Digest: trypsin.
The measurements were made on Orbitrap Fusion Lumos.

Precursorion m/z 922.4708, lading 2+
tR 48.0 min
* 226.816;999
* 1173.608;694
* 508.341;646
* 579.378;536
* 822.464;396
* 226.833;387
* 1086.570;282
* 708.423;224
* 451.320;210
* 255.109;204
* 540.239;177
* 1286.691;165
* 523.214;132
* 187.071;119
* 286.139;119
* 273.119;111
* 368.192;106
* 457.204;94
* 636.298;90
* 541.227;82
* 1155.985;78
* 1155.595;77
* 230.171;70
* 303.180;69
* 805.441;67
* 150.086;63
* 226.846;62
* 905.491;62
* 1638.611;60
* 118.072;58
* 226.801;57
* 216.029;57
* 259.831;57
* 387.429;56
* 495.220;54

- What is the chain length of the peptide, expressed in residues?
  It has 15 residues.

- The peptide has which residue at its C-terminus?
  K, that is, lysine.

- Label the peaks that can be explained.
  y1 +K[TMTpro] 451.320 | y2 +G 508.341 | y3 +A 579.378 | y4 +E 708.423 | y5 +N 822.464 | y7 +YT 1086.570 | y8 +S 1173.608 | y9 +I 1286.691 | b2 +DA 187.071 | b3 +V 286.139 | b5 +NG 457.204 | y5-NH3 805.441 | y8-H2O 1155.595 | b6-H2O 540.239 | b6-NH3 541.227 | NGT-H2O internal 255.109 | NGT internal 273.119

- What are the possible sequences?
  {"DAVNGTISYTNEAGK[TMTpro]": 0.99}

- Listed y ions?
  y1, y2, y3, y4, y5, y7, y8 and y9.

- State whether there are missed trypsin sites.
  The peptide contains none.

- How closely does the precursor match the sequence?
  The theoretical value, m/z 922.4715, yields a relative error of -0.7 ppm.